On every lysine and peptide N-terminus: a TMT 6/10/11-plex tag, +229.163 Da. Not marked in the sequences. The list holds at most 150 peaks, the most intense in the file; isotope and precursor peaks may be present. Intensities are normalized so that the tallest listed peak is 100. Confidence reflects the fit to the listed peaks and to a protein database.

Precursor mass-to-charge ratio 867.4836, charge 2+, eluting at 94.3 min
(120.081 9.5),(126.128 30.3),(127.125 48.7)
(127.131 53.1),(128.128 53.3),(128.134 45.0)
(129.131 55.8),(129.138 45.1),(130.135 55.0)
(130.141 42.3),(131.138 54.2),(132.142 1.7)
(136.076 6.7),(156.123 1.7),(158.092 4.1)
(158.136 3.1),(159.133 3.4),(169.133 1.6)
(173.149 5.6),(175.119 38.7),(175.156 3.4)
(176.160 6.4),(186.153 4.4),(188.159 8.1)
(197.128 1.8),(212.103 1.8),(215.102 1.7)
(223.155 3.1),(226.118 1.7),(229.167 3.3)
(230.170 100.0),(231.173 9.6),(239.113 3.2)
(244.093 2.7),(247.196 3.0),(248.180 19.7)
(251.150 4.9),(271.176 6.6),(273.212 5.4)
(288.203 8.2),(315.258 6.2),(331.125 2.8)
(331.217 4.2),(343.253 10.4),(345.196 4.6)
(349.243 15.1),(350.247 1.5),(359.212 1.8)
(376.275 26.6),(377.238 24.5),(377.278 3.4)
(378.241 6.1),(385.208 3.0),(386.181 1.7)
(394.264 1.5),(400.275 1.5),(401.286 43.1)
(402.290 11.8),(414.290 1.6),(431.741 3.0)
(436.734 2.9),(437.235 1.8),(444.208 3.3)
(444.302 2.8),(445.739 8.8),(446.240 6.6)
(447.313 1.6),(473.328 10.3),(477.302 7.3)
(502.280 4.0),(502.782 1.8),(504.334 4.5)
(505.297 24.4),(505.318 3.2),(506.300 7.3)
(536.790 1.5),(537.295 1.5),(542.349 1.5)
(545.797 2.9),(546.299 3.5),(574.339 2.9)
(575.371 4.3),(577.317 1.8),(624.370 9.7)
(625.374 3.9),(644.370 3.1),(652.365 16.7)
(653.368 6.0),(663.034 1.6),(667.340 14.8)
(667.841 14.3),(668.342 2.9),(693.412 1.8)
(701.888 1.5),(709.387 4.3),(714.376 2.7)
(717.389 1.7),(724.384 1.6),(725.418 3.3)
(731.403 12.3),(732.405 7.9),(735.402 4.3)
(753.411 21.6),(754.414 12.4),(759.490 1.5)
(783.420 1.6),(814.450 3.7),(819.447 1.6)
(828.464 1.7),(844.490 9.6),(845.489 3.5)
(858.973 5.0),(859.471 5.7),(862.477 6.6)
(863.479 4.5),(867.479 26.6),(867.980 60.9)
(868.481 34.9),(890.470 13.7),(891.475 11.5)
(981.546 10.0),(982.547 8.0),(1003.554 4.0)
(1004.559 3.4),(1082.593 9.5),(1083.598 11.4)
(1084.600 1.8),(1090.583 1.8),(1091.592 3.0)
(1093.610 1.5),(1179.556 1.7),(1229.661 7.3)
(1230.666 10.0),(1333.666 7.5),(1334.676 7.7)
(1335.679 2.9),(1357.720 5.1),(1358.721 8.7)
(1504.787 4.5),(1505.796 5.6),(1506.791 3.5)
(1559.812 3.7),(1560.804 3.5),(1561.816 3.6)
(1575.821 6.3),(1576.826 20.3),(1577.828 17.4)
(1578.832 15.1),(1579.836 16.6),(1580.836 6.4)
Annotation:
ion	m/z
y1 +R	175.12
y2 +L	288.20
y3 +L	401.29
y6 +AGD	644.37
y7 +S	731.40
y8 +L	844.49
y9 +H	981.55
y10 +T	1082.59
y11 +F	1229.66
y12 +Q	1357.72
b1 +F	377.24
b2 +Q	505.30
b3 +F	652.37
b4 +T	753.41
b5 +H	890.47
b6 +L	1003.55
b6++	502.28
b7 +S	1090.58
b7++	545.80
b10 +AGD	1333.67
b10++	667.34
y1-NH3	158.09
y2-NH3	271.18
y7-NH3	714.38
b4-H2O	735.40
b7-H2O++	536.79
a1	349.24
a2	477.30
a3	624.37
a4	725.42
a5	862.48
prec-NH3++	858.97
prec++	867.48
internal HL-CO	223.16
internal TH	239.11
internal AGD	244.09
internal HL	251.15
internal SAGD	331.13
internal FTH	386.18
immonium F	120.08
cleaved tag	230.17
reporter	126.13
reporter	127.13
reporter	127.13
reporter	128.13
reporter	128.13
reporter	129.13
reporter	129.14
reporter	130.14
reporter	130.14
reporter	131.14
reporter M+1	132.14
cleaved tag M+1	231.17
a1 M+1	350.25
b1 M+1	378.24
y3 M+1	402.29
b6++ M+1	502.78
b2 M+1	506.30
b7-H2O++ M+1	537.30
b7++ M+1	546.30
a3 M+1	625.37
b3 M+1	653.37
b10++ M+1	667.84
b10++ M+2	668.34
y7 M+1	732.41
b4 M+1	754.41
y8 M+1	845.49
prec-NH3++ M+1	859.47
a5 M+1	863.48
b5 M+1	891.48
y9 M+1	982.55
b6 M+1	1004.56
y10 M+1	1083.60
y10 M+2	1084.60
y11 M+1	1230.67
b10 M+1	1334.68
b10 M+2	1335.68
Best candidate: FQFTHLSAGDLLR
Assignment confidence: 0.99
Alternative assignments: none
Modified residues: only the fixed ones; Error: +3.6 ppm; Bond coverage: 10 of 12; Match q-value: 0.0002; Species: Drosophila melanogaster; Measured neutral mass: 1732.953 Da; Order not shown by the fragments: A8-D10

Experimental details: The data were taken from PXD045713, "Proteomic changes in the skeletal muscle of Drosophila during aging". The analysed material came from Drosophila melanogaster. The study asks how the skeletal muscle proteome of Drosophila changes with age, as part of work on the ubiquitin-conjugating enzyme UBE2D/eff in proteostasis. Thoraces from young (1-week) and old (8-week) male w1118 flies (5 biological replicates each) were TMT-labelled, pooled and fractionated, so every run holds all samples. The sample: run type: fraction series; strain: w1118; material: thorax (skeletal muscle), male; mixed conditions: age 1 week and 8 weeks; fraction: 10. Digest: trypsin. How were the spectra acquired? On Orbitrap Fusion, using HCD.